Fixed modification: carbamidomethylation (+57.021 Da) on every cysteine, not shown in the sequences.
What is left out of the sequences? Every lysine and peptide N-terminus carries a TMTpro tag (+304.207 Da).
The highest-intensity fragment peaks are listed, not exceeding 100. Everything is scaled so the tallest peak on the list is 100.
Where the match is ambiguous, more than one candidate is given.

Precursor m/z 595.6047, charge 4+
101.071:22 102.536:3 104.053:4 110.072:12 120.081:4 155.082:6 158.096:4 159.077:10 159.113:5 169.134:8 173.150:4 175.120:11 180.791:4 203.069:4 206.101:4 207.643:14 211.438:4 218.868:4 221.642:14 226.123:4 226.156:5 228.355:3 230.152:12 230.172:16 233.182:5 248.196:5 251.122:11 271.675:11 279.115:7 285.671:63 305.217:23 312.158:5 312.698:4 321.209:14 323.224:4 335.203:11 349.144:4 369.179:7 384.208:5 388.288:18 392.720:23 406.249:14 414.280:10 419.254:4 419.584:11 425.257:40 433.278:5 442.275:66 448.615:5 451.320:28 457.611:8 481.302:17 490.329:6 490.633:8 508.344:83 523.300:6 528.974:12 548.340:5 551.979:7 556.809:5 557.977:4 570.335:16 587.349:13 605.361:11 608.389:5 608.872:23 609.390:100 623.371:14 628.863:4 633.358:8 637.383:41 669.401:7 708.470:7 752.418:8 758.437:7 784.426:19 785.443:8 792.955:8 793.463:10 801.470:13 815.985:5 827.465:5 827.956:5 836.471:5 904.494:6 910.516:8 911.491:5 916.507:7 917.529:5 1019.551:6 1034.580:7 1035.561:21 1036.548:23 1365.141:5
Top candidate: HQVDKGPVDSVTGK
Match probability: 99%
Chemical formula: C86[13C]21H178N22[15N]6O31; Matched intensity: 64%; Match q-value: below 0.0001; Source protein: Plexin-B1 (Plxnb1, Q8CJH3); Residues: 1700-1713; Taxon: Mus musculus; Measured neutral mass: 2378.390 Da
Assigned peaks:
y1 451.320
y2 508.344
y3 609.390
y4 708.470
y6 910.516
b1 442.275
b1^2 221.642
b2 570.335
b2^2 285.671
b3 669.401
b3^2 335.203
b4 784.426
b4^2 392.720
b5^2 608.872
b5^3 406.249
b6^2 637.383
b6^3 425.257
b7^3 457.611
b8^3 490.633
b9^2 792.955
b9^3 528.974
b10^2 836.471
b10^3 557.977
y2-18 490.329
b4-17^2 384.208
b6-17^2 628.863
b10-18^2 827.465
b10-17^2 827.956
a1 414.280
internal GP 155.082
internal TG 159.077
internal DS 203.069
internal PVD 312.158
internal GPVD 369.179
internal DK 548.340
internal DKG 605.361
imm Q 101.071
imm H 110.072
tag ion 305.217
b9^2 isotope 793.463

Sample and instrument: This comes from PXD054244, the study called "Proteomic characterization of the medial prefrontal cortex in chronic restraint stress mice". Organism: Mus musculus. The sample: material: medial prefrontal cortex. Proteins were subjected to digestion with trypsin. Instrument of acquisition: Orbitrap Fusion Lumos.